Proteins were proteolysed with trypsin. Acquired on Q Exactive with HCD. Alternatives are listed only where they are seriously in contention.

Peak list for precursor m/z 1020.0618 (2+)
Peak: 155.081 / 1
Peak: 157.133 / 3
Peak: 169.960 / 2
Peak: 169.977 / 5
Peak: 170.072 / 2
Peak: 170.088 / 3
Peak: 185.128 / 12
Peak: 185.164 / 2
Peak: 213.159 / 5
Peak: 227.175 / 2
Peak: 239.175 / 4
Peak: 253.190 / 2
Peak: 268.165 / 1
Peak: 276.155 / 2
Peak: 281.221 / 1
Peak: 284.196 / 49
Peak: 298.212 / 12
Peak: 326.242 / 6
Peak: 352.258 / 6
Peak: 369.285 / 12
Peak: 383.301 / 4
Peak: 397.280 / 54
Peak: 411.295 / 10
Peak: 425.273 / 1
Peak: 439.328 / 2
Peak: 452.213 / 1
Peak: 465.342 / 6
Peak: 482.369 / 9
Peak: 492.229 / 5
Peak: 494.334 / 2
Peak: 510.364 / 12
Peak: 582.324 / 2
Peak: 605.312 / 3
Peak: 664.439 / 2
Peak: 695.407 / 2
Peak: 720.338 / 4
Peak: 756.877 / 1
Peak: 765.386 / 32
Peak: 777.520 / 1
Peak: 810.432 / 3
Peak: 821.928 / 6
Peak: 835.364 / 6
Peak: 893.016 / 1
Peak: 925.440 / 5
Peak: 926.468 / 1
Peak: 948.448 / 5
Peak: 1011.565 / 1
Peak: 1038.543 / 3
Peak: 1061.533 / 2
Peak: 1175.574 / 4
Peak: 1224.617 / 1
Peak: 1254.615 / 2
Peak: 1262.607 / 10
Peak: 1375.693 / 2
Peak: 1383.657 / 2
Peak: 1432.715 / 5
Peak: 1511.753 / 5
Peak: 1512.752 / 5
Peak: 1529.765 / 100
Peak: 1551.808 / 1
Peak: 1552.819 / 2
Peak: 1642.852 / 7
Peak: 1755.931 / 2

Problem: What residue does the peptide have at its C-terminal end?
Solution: Lysine, i.e. K.

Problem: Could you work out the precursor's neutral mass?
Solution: 2038.109 Da. Working: subtract the proton mass 1.00728 from the m/z, then multiply by 2.

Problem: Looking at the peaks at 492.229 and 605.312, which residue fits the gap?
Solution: Observed difference: 113.083. Matching residue: leucine or isoleucine (L/I). Residue mass: 113.084.

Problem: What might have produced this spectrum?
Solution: ALVLLPGLSNLIDDISEEK [90%]

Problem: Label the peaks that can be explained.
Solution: 155.081 -> int(PG), 157.133 -> a2, 185.128 -> b2, 185.164 -> int(LV-CO), 213.159 -> int(LV), 227.175 -> int(LL), 268.165 -> int(LPG), 276.155 -> y2, 284.196 -> b3, 326.242 -> int(LVL), 369.285 -> a4, 397.280 -> b4, 439.328 -> int(LVLL), 482.369 -> a5, 492.229 -> y4, 510.364 -> b5, 582.324 -> int(PGLSNL), 605.312 -> y5, 664.439 -> b7, 720.338 -> y6, 756.877 -> y14-NH3 2+, 765.386 -> y14 2+, 777.520 -> b8, 821.928 -> y15 2+, 835.364 -> y7, 948.448 -> y8, 1061.533 -> y9, 1175.574 -> y10, 1262.607 -> y11, 1375.693 -> y12, 1432.715 -> y13, 1511.753 -> y14-H2O, 1512.752 -> y14-NH3, 1529.765 -> y14, 1642.852 -> y15, 1755.931 -> y16

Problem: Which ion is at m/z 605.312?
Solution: m/z 605.312 is assigned as y5, that is, the last 5 residues (ISEEK), charge 1+.

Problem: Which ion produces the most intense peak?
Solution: m/z 1529.765: y14, the last 14 residues (PGLSNLIDDISEEK), charge 1+.

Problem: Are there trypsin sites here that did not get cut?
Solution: None were missed.

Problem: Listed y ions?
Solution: y2, y4, y5, y6, y7, y8, y9, y10, y11, y12, y13, y14, y15 and y16.